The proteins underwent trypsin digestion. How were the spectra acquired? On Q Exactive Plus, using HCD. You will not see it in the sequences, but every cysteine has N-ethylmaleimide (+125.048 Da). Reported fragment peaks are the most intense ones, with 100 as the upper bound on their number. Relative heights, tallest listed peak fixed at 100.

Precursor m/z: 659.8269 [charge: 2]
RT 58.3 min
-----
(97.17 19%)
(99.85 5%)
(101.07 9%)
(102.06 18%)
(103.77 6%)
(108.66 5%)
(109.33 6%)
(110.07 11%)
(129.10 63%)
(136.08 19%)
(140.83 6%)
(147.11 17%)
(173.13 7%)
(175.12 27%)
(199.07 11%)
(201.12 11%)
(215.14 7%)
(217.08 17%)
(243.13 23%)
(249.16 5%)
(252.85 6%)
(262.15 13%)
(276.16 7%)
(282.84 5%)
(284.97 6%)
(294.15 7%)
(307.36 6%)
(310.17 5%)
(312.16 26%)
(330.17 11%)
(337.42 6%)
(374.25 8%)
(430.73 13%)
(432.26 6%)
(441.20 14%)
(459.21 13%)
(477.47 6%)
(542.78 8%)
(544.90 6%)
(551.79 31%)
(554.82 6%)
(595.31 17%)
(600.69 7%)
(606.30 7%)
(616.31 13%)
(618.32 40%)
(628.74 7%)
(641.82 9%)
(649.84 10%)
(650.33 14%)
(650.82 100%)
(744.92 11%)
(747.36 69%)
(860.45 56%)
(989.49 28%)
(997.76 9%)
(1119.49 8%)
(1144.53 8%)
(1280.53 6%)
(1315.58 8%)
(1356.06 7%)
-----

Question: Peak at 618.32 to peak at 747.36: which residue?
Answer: A gap of 129.04 fits glutamate (E), residue mass 129.04.

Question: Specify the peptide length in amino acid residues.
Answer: 11 amino acid residues.

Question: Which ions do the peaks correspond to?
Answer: {"102.06": "a1", "173.13": "int SL-CO", "175.12": "y1", "199.07": "b2-H2O", "201.12": "int SL", "215.14": "int LE-CO", "217.08": "b2", "243.13": "int LE", "312.16": "b3-H2O", "330.17": "b3", "430.73": "y7 2+", "432.26": "y3", "441.20": "b4-H2O", "459.21": "b4", "542.78": "y9-H2O 2+", "551.79": "y9 2+", "595.31": "y10 2+", "618.32": "y5", "650.82": "prec-H2O 2+", "747.36": "y6", "860.45": "y7", "989.49": "y8", "1144.53": "b10"}

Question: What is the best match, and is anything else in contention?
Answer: ESLEIEGEKER
Estimated probability: 99%

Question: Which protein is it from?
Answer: Kismet, isoform C (kis, B7Z002), residues 1838 to 1848.

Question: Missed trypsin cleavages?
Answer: Yes: after K9 (1 in all).

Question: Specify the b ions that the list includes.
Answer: b2, b3, b4 and b10.